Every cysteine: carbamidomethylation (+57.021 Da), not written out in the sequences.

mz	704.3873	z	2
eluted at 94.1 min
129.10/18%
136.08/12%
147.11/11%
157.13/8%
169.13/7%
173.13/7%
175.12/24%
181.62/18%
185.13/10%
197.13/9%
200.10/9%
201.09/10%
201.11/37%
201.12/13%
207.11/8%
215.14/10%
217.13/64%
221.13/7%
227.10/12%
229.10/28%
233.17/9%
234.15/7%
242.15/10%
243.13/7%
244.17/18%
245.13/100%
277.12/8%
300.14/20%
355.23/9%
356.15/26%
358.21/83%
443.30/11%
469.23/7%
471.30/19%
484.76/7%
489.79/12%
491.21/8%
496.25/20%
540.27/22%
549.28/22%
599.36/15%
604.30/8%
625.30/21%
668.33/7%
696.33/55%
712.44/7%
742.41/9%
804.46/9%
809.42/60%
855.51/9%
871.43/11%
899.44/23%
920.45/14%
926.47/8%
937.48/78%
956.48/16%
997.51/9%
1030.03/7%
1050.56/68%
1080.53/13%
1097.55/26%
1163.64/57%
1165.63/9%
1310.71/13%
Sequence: MQHRKQQLPNK, probability 0.80
Neutral mass: 1406.760 Da
Annotation:
129.10/18% = y1-H2O
136.08/12% = ?
147.11/11% = y1
157.13/8% = ?
169.13/7% = ?
173.13/7% = ?
175.12/24% = ?
181.62/18% = ?
185.13/10% = ?
197.13/9% = ?
200.10/9% = ?
201.09/10% = ?
201.11/37% = ?
201.12/13% = ?
207.11/8% = ?
215.14/10% = ?
217.13/64% = ?
221.13/7% = ?
227.10/12% = ?
229.10/28% = ?
233.17/9% = ?
234.15/7% = ?
242.15/10% = ?
243.13/7% = ?
244.17/18% = ?
245.13/100% = ?
277.12/8% = ?
300.14/20% = ?
355.23/9% = ?
356.15/26% = ?
358.21/83% = y3
443.30/11% = ?
469.23/7% = b7^2
471.30/19% = y4
484.76/7% = ?
489.79/12% = ?
491.21/8% = ?
496.25/20% = ?
540.27/22% = ?
549.28/22% = ?
599.36/15% = y5
604.30/8% = ?
625.30/21% = ?
668.33/7% = ?
696.33/55% = ?
712.44/7% = ?
742.41/9% = ?
804.46/9% = ?
809.42/60% = b6
855.51/9% = y7
871.43/11% = ?
899.44/23% = ?
920.45/14% = b7-NH3
926.47/8% = ?
937.48/78% = b7
956.48/16% = ?
997.51/9% = ?
1030.03/7% = ?
1050.56/68% = b8
1080.53/13% = ?
1097.55/26% = ?
1163.64/57% = ?
1165.63/9% = ?
1310.71/13% = ?

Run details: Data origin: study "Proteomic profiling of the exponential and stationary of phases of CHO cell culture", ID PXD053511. The sample material stems from Cricetulus griseus. A non-antibody-producing CHO-K1GS cell line was grown in shake flasks to compare the proteome of exponential and stationary growth phases. Cells were harvested at 96 h (exponential, n = 4 flasks) and at 168 h (stationary, n = 4 flasks) after seeding. Experimental condition: strain: CHO-K1GS (non-antibody producing); material: cell pellet; medium: CD FortiCHO with 4 mM L-glutamine; treatment: cycloheximide before harvest; dose: 100 µg/ml for 5 min; time: 96 h (exponential phase). The protein sample was treated with trypsin for digestion. The mass spectrometer used was Orbitrap Eclipse, with HCD as the fragmentation method.